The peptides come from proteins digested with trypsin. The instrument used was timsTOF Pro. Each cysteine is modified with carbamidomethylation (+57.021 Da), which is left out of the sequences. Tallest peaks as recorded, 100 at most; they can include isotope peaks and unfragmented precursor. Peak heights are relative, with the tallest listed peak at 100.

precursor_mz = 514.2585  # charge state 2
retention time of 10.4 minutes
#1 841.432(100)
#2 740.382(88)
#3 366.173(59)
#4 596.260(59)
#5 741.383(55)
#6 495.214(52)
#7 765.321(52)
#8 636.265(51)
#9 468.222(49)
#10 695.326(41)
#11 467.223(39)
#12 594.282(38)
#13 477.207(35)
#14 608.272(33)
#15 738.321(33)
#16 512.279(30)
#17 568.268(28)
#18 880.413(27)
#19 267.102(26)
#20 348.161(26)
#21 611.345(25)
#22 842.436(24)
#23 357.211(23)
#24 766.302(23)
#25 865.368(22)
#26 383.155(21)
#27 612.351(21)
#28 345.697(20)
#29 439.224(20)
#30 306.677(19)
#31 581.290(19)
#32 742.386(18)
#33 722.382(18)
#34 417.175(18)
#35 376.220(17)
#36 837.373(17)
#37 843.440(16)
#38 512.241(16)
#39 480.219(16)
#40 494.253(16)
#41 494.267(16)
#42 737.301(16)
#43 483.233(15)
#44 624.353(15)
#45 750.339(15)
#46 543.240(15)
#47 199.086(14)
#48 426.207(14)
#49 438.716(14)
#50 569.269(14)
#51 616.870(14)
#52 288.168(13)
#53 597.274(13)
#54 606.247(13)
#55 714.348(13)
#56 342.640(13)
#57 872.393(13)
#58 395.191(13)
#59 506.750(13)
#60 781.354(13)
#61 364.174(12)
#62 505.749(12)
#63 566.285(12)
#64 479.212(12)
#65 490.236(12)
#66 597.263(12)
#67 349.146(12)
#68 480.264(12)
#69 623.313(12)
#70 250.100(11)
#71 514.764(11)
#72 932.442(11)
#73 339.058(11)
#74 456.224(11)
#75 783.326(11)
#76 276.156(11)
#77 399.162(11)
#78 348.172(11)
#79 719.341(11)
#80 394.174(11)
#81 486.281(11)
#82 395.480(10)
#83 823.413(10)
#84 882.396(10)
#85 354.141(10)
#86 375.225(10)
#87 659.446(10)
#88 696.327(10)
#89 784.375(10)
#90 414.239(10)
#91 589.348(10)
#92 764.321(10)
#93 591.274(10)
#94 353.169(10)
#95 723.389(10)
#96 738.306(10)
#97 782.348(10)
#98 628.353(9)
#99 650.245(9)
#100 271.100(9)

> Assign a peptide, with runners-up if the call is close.
WTEVHEVK
Estimated probability: 99%

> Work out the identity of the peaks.
357.211,y3-H2O
375.225,y3
399.162,b3-H2O
417.175,b3
494.267,y4-H2O
505.749,parent-NH3 2+
512.279,y4
611.345,y5
722.382,y6-H2O
723.389,y6-H2O 13C
740.382,y6
741.383,y6 13C
742.386,y6 13C2
764.321,b6-H2O
823.413,y7-H2O
841.432,y7
842.436,y7 13C
843.440,y7 13C2

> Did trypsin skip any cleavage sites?
Zero missed sites.